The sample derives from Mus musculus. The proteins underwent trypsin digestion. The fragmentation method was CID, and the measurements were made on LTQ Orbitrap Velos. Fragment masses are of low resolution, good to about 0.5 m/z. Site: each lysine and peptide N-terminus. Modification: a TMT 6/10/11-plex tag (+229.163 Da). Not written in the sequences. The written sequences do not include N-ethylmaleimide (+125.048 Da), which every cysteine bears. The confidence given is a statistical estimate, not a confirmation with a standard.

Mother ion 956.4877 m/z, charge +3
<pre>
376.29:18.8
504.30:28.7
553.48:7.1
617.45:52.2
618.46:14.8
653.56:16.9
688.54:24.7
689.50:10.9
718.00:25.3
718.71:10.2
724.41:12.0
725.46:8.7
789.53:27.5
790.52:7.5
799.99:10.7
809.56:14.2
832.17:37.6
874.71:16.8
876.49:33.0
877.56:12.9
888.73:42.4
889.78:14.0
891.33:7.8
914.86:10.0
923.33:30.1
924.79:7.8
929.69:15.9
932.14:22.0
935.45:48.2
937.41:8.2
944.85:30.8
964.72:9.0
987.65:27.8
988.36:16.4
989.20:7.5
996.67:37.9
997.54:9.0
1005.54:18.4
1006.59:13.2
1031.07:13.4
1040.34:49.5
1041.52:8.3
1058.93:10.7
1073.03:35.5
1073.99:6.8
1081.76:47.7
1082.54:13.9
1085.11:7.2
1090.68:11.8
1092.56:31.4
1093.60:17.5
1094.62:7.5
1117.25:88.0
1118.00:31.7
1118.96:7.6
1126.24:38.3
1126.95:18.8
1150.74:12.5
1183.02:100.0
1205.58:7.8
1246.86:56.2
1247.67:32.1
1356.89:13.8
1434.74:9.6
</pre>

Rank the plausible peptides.
FVFTPHM[Oxidation]EAECLSESTALQK (very strong)

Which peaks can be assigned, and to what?
376.29 is y1, 504.30 is y2, 553.48 is b7^2, 617.45 is y3, 618.46 is y3 13C, 653.56 is b9^2, 688.54 is y4, 689.50 is y4 13C, 718.00 is b10^2, 724.41 is b4, 789.53 is y5, 790.52 is y5 13C, 832.17 is b11^2, 876.49 is y6, 877.56 is y6 13C, 888.73 is b12^2, 932.14 is b13^2, 987.65 is b14-H2O^2 or y7-H2O, 996.67 is b14^2, 1005.54 is y7, 1006.59 is y7 13C, 1031.07 is b15-H2O^2, 1040.34 is b15^2, 1090.68 is b16^2, 1092.56 is y8, 1093.60 is y8 13C, 1117.25 is b17-H2O^2, 1126.24 is b17^2, 1183.02 is b18^2, 1205.58 is y9, 1246.86 is b19^2, 1434.74 is b10